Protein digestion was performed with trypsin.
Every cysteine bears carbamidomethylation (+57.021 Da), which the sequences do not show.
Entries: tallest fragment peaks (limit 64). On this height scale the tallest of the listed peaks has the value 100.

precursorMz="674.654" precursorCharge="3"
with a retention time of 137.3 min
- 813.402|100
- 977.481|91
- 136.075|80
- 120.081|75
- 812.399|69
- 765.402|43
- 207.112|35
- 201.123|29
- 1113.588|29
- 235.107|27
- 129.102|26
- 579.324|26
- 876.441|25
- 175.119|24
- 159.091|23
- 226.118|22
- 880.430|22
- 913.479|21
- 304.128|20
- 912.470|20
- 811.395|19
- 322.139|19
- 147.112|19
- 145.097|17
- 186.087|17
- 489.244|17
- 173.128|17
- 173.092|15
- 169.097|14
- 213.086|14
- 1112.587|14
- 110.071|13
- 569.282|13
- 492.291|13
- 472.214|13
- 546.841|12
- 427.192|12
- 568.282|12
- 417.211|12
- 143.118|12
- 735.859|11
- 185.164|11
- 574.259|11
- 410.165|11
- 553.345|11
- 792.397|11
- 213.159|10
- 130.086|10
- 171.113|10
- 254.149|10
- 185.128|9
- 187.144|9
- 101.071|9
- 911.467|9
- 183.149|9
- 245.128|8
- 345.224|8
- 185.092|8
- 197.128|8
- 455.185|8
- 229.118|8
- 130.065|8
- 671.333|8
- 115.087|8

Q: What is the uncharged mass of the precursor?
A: 2020.940 Da, found by subtracting 1.00728 from the m/z and multiplying the difference by 3.

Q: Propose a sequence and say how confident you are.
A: TANANPQSNFPDWSFGLR, 0.99

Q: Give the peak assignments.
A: imm. Q at 101.071; imm. F at 120.081; a2 at 145.097; imm. W at 159.091; b2 at 173.092; y1 at 175.119; y3 at 345.224; int. NPQS at 427.192; b5-NH3 at 455.185; b5 at 472.214; y8^2 at 489.244; y4 at 492.291; int. PQSNF at 574.259; y5 at 579.324; y6 at 765.402; y7 at 880.430; y8 at 977.481

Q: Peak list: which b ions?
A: b2 and b5.

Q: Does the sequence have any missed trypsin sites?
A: None present.